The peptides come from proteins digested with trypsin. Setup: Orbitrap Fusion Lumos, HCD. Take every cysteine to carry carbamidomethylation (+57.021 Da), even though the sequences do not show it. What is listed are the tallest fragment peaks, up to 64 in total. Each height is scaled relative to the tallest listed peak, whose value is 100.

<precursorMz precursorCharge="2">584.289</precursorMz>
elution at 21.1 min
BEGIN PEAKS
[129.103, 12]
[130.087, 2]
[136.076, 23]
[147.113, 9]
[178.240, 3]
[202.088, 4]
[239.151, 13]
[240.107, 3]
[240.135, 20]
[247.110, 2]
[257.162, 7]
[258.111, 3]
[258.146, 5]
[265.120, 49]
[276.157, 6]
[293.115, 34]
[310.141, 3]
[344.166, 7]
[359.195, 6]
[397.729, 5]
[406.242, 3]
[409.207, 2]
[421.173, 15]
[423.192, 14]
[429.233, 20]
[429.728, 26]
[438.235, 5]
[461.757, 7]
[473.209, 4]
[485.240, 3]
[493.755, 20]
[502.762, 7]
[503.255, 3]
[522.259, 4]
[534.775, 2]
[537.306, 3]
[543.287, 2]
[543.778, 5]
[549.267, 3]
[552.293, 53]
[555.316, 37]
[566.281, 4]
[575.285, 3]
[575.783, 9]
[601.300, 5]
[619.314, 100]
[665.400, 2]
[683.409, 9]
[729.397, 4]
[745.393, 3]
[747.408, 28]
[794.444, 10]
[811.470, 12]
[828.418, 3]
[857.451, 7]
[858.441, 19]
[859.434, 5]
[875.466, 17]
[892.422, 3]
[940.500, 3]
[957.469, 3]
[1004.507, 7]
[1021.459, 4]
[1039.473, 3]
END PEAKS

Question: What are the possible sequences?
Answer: YEQKPVM(ox)EK
ID confidence: 0.99

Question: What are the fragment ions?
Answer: 129.10 y1-H2O | 130.09 y1-NH3 | 136.08 imm Y | 147.11 y1 | 247.11 internal-VM(ox) | 257.16 internal-QK | 258.11 internal-EQ | 258.15 y2-H2O | 265.12 a2 | 276.16 y2 | 293.12 b2 | 344.17 internal-PVM(ox) | 359.20 y3-CH4SO | 421.17 b3 | 423.19 y3 | 429.23 y7-H2O++ | 429.73 y7-NH3++ | 438.24 y7++ | 473.21 internal-PVM(ox)E | 493.76 y8-H2O++ | 502.76 y8++ | 522.26 y4 | 549.27 b4 | 552.29 prec-CH4SO++ | 555.32 y5-CH4SO | 575.29 prec-H2O++ | 575.78 prec-NH3++ | 601.30 y5-H2O | 619.31 y5 | 683.41 y6-CH4SO | 729.40 y6-H2O | 745.39 b6 | 747.41 y6 | 811.47 y7-CH4SO | 857.45 y7-H2O | 858.44 y7-NH3 | 875.47 y7 | 892.42 b7 | 957.47 b8-CH4SO | 1004.51 y8 | 1021.46 b8